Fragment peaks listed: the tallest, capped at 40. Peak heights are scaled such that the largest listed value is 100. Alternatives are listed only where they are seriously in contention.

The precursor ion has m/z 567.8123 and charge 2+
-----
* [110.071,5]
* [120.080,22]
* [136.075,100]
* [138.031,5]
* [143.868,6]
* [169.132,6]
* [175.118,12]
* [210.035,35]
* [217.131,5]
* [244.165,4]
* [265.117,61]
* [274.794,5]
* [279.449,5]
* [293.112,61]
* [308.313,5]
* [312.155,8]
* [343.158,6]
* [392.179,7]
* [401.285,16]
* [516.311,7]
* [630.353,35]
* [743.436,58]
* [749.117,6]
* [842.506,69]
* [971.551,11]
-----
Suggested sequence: YEVLNDILR (confidence 99%)
Molecular formula: C51H83N13O16
Mass error: +1.7 ppm
Intensity explained: 79%
Bond coverage: 7 of 8
Neutral mass: 1133.610 Da
Stretches of unproven order: none
Assigned peaks:
175.118,y1
401.285,y3
516.311,y4
630.353,y5
743.436,y6
842.506,y7
971.551,y8
293.112,b2
392.179,b3
265.117,a2
343.158,internal LND
136.075,immonium Y

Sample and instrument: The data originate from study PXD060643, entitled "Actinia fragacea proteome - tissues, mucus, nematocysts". Species: Actinia fragacea. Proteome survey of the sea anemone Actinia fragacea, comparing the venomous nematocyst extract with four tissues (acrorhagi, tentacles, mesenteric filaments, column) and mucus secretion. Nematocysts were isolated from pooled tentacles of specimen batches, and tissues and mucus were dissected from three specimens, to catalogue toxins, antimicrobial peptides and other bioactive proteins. The sample: extract: SDT buffer protein extract, trypsin digest. The proteins underwent trypsin digestion. Instrument used: Q Exactive HF.